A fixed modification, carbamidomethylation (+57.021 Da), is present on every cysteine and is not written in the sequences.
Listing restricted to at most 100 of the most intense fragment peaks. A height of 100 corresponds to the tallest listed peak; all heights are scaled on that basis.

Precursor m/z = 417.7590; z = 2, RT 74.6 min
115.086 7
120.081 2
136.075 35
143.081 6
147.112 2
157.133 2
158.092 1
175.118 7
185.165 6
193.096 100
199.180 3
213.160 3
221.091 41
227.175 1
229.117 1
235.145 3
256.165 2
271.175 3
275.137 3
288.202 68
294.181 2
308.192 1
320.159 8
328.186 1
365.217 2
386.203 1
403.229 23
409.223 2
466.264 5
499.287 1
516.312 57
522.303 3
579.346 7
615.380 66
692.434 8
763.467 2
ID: AALLTAFK
Confidence in the match: high, 90%
Elemental formula: C40H67N9O10 | Monoisotopic mass: 833.5011 Da | Error: +2.8 ppm | Bond coverage: 7 of 7 | Residues whose order the peaks leave open: none
Fragment annotation: y6 = 692.434, a2 = 115.086, y5 = 579.346, b2 = 143.081, y4 = 466.264, y1 = 147.112, y3 = 365.217, immonium F = 120.081, b3 = 256.165, y2 = 294.181, y7 = 763.467

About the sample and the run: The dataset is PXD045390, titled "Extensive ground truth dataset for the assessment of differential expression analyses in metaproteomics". Digest: trypsin. Acquired on Orbitrap Exploris 480 with HCD.